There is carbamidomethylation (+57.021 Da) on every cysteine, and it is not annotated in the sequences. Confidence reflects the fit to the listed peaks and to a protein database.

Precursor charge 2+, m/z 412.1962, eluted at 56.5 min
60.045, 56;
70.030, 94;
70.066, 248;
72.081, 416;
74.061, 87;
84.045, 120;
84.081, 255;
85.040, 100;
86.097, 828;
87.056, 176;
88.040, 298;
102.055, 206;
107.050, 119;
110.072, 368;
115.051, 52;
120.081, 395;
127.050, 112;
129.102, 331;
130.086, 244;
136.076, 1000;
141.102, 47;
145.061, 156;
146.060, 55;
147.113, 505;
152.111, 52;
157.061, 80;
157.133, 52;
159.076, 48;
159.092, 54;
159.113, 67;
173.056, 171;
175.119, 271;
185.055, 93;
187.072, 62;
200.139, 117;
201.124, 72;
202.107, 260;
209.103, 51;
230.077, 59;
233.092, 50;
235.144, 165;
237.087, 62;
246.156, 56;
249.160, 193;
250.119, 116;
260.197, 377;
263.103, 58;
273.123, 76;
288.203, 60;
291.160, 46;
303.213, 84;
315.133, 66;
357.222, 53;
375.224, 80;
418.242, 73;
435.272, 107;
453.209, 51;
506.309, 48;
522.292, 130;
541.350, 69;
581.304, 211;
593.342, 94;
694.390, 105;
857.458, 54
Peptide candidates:
#1 N[Deamidated]GEFDIK | 0.98
PTMs: deamidation on N1
Precursor error: +2.3 ppm
Neutral mass: 822.378 Da
Order taken from the database: N1-G2
Matched peaks:
60.045, 56 <?>;
70.030, 94 <?>;
70.066, 248 <?>;
72.081, 416 <?>;
74.061, 87 <?>;
84.045, 120 <imm(E-H2O)>;
84.081, 255 <imm(K-NH3)>;
85.040, 100 <?>;
86.097, 828 <imm(L/I)>;
87.056, 176 <?>;
88.040, 298 <a1+>;
102.055, 206 <imm(E)>;
107.050, 119 <?>;
110.072, 368 <?>;
115.051, 52 <?>;
120.081, 395 <imm(F)>;
127.050, 112 <?>;
129.102, 331 <y1-H2O+>;
130.086, 244 <y1-NH3+>;
136.076, 1000 <?>;
141.102, 47 <?>;
145.061, 156 <a2+>;
146.060, 55 <?>;
147.113, 505 <y1+>;
152.111, 52 <?>;
157.061, 80 <?>;
157.133, 52 <?>;
159.076, 48 <?>;
159.092, 54 <?>;
159.113, 67 <?>;
173.056, 171 <b2+>;
175.119, 271 <?>;
185.055, 93 <?>;
187.072, 62 <?>;
200.139, 117 <?>;
201.124, 72 <?>;
202.107, 260 <?>;
209.103, 51 <?>;
230.077, 59 <?>;
233.092, 50 <?>;
235.144, 165 <?>;
237.087, 62 <?>;
246.156, 56 <?>;
249.160, 193 <?>;
250.119, 116 <?>;
260.197, 377 <y2+>;
263.103, 58 <?>;
273.123, 76 <?>;
288.203, 60 <?>;
291.160, 46 <?>;
303.213, 84 <?>;
315.133, 66 <?>;
357.222, 53 <?>;
375.224, 80 <y3+>;
418.242, 73 <?>;
435.272, 107 <?>;
453.209, 51 <?>;
506.309, 48 <?>;
522.292, 130 <y4+>;
541.350, 69 <?>;
581.304, 211 <?>;
593.342, 94 <?>;
694.390, 105 <?>;
857.458, 54 <?>

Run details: Organisms in this study: Caenorhabditis elegans and Homo sapiens. Digestion enzyme: trypsin. Spectra were acquired by HCD fragmentation; the instrument was Q Exactive HF.